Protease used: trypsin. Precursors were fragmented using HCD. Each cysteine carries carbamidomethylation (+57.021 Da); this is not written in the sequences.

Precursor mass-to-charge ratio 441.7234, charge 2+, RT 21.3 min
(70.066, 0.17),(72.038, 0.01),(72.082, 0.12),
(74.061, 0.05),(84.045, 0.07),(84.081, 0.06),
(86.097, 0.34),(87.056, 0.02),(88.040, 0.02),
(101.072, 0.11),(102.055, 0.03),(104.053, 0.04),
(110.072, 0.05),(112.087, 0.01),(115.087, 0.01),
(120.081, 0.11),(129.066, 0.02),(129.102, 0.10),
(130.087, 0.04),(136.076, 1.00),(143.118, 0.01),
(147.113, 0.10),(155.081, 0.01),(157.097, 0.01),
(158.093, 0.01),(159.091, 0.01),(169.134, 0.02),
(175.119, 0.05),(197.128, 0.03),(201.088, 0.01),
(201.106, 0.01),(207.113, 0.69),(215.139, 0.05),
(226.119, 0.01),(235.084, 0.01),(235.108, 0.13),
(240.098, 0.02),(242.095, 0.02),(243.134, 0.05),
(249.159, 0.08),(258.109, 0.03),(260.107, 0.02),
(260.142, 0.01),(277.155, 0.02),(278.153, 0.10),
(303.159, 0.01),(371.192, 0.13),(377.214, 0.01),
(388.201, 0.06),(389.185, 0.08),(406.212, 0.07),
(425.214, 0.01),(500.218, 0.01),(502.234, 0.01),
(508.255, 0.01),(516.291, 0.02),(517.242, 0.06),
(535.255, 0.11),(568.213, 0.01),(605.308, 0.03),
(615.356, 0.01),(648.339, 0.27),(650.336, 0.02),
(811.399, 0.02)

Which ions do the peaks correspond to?
imm. E-H2O: 84.045
imm. K-NH3: 84.081
imm. L/I: 86.097
imm. Q: 101.072
imm. E: 102.055
imm. M: 104.053
y1-H2O: 129.102
y1-NH3: 130.087
imm. Y: 136.076
y1: 147.113
a2: 207.113
int LE-CO: 215.139
b2: 235.108
int EQ-H2O: 240.098
int LE: 243.134
int YL-CO: 249.159
int EQ: 258.109
int QM: 260.107
y2-H2O: 260.142
int YL: 277.155
y2: 278.153
int LEQ: 371.192
y3-H2O: 388.201
y3-NH3: 389.185
y3: 406.212
int LEQM: 502.234
y4-H2O: 517.242
y4: 535.255
y5: 648.339
y6: 811.399

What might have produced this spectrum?
AYLEQMK
Match confidence: 99%
Alternative assignments: -

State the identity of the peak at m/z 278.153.
The signal at m/z 278.153 is annotated y2: the last 2 residues (MK), charge 1+.

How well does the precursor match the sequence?
Against the calculated m/z of 441.7231, the error is +0.6 ppm.

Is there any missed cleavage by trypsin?
None.

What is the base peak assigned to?
What appears at m/z 136.076 is imm. Y, namely the immonium ion of tyrosine.